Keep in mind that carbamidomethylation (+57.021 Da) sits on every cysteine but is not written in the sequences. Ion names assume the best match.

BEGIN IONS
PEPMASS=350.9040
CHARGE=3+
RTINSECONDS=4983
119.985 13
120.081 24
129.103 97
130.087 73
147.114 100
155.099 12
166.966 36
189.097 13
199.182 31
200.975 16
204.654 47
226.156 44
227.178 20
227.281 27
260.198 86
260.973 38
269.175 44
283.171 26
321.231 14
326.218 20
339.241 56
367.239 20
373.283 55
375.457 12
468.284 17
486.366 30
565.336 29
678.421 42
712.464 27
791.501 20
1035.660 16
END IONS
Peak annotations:
y1 +K 147.11
y2 +L 260.20
y3 +L 373.28
y4 +L 486.37
y6 +PE 712.46
b2 +PK 226.16
b3 +L 339.24
b5 +PE 565.34
b5^2+ 283.17
b6 +L 678.42
b7 +L 791.50
y1-18 129.10
y1-17 130.09
b3-18 321.23
internal LL-28 199.18
internal LL 227.18
internal KLPE 468.28
Match: PKLPELLLK
ID confidence: 99%
Monoisotopic mass: 1049.6849 Da
Mass error: +5.0 ppm
Intensity explained: 69%
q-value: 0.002
Protein match: Acetyl-CoA carboxylase 1 (ACACA, Q13085)
Location: 216-224
Measured neutral mass: 1049.690 Da
Cleavage: one end was not made by the enzyme
Order not shown by the fragments: P1-K2, P4-E5

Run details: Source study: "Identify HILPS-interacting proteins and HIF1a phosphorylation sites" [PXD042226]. Species of origin: Homo sapiens. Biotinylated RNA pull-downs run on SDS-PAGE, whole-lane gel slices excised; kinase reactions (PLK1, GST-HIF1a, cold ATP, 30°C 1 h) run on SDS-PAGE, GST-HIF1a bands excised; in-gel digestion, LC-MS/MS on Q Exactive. Experimental condition: material: RNA pull-down eluate; treatment: bait: biotinylated antisense HILPS RNA (control). enzyme=trypsin. The mass spectrometer used was Q Exactive, with HCD as the fragmentation method.